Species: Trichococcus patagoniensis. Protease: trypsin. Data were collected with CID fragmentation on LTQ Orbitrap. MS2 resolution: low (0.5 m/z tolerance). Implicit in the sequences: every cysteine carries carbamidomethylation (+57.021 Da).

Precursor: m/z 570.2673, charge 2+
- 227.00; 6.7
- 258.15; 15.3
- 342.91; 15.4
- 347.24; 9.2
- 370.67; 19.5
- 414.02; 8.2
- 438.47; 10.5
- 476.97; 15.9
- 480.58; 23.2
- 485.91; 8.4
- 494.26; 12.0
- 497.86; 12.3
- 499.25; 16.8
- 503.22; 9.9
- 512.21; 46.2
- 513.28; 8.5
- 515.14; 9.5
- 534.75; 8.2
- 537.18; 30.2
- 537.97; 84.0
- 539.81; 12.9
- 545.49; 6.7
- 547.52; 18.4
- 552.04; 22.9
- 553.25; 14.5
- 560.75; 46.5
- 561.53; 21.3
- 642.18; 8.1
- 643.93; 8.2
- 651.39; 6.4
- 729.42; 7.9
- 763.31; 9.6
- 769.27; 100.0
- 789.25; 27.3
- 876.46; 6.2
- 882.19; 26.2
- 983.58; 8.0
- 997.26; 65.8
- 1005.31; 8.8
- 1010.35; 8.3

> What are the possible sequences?
* AADIDNETYK	almost certain, 99%

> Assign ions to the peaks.
b3: 258.15
a4: 342.91
b5: 485.91
y8 2+: 499.25
y9 2+: 534.75
b7: 729.42
y6: 769.27
y7: 882.19
y8: 997.26

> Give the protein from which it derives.
Lipoprotein (C8U37_11719, A0A2T5IF23), residues 246 to 255.

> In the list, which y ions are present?
y6, y7, y8 and y9.

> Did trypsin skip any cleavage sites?
Missed cleavages: none.

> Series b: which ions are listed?
b3, b5 and b7.